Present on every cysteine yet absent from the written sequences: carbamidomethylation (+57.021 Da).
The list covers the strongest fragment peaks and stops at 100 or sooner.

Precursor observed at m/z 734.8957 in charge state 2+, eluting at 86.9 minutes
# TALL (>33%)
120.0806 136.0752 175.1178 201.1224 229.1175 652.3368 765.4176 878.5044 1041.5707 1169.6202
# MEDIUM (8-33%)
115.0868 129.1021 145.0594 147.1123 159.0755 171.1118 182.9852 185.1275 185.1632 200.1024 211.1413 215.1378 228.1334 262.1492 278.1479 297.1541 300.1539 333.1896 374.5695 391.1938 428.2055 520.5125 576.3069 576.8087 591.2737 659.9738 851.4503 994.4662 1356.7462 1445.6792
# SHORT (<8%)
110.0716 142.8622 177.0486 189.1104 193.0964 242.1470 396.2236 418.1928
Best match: DLAQYLINYISR, probability 99%
Modifications: none
Elemental formula: C67H105N17O20
Cleavages seen: 8 of 11
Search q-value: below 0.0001
Species: Phaeodactylum tricornutum
Observed mass: 1467.777 Da
Marked peaks:
136.0752 immonium Y
175.1178 y1
185.1275 int(LA)
200.1024 int(AQ)
201.1224 a2
228.1334 int(IN)
229.1175 b2
262.1492 y2
300.1539 b3
391.1938 int(INY)
576.3069 y9-H2O++
576.8087 y9-NH3++
591.2737 b5
652.3368 y5
765.4176 y6
878.5044 y7
1041.5707 y8
1169.6202 y9

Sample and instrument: The sample derives from Phaeodactylum tricornutum. The enzyme used for digestion was trypsin. What were the spectra measured on? Q Exactive Plus.